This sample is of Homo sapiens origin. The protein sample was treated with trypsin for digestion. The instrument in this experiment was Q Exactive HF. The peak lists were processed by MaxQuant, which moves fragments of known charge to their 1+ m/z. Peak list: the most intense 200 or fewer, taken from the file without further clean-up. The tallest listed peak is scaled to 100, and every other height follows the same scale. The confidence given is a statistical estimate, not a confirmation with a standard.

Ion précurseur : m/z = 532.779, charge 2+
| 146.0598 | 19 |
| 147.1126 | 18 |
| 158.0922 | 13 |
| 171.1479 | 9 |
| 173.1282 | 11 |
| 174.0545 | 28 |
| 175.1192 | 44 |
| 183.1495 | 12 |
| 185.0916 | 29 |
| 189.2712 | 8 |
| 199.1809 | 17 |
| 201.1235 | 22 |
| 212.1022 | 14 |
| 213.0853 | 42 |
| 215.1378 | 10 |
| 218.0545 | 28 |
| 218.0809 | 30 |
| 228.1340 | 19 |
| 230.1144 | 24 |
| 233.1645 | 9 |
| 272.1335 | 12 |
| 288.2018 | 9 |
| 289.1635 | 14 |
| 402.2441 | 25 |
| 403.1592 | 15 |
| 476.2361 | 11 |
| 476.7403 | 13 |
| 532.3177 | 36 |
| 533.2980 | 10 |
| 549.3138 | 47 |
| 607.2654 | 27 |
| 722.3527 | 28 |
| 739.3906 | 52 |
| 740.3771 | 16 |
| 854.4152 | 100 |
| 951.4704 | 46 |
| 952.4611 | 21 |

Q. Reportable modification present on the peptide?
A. Yes, modified as follows: oxidation to kynurenine on W4.

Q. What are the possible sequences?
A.
1. IPDW[Trp->Kynurenin]FLNR (90%)

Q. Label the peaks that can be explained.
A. 158.0922 [y1-NH3], 175.1192 [y1], 183.1495 [a2], 185.0916 [internal PD-CO], 213.0853 [internal PD], 228.1340 [internal LN], 272.1335 [y2-NH3], 289.1635 [y2], 402.2441 [y3], 403.1592 [internal PDW[Trp->Kynurenin]], 476.2361 [y7²⁺], 476.7403 [y7²⁺ 13C], 549.3138 [y4], 722.3527 [y5-NH3], 739.3906 [y5], 854.4152 [y6], 951.4704 [y7]

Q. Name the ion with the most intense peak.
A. The peak at m/z 854.4152 is assigned to y6, which represents the last 6 residues (DWFLNR), charge 1+.

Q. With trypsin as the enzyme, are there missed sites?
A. None were missed.

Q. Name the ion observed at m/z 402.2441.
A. m/z 402.2441 = y3; the last 3 residues (LNR), charge 1+.